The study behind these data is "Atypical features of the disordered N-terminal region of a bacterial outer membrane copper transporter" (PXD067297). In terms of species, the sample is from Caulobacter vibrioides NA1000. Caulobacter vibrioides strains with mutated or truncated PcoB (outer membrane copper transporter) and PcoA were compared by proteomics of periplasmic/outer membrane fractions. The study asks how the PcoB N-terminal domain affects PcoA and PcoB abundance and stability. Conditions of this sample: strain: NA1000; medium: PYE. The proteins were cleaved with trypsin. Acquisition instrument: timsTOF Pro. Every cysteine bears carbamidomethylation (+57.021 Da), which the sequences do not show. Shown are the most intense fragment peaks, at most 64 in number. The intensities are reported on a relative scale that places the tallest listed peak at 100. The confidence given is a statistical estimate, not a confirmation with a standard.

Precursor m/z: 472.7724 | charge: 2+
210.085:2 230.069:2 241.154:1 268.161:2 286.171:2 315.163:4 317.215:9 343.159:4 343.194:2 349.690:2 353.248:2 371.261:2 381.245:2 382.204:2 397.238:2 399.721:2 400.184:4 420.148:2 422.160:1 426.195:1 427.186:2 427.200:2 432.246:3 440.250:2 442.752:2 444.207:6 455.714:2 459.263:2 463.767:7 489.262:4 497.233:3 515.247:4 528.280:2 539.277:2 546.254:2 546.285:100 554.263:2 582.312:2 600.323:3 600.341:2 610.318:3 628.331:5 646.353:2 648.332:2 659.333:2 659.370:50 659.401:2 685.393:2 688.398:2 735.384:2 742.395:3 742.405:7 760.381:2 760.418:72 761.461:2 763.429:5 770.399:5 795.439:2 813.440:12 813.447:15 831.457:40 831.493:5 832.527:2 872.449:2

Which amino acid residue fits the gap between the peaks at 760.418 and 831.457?
Delta = 71.039; match: alanine (A) (residue mass 71.037).

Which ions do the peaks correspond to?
{"y(3) +IGK": 317.215, "y(4) +D": 432.246, "y(5) +G": 489.262, "y(6) +G": 546.285, "y(7) +L": 659.370, "y(8) +T": 760.418, "y(9) +A": 831.457, "b(3) +IAT": 286.171, "b(7)": 628.331, "y(6)-H2O": 528.280, "y(8)-H2O": 742.405, "y(9)-H2O": 813.447, "b(3)-H2O": 268.161, "b(4)-H2O": 381.245, "b(7)-H2O": 610.318, "precursor-H2O++": 463.767, "internal-LGGD": 343.159, "internal-ATLG": 343.194}

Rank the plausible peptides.
IATLGGDIGK (prob. 99%)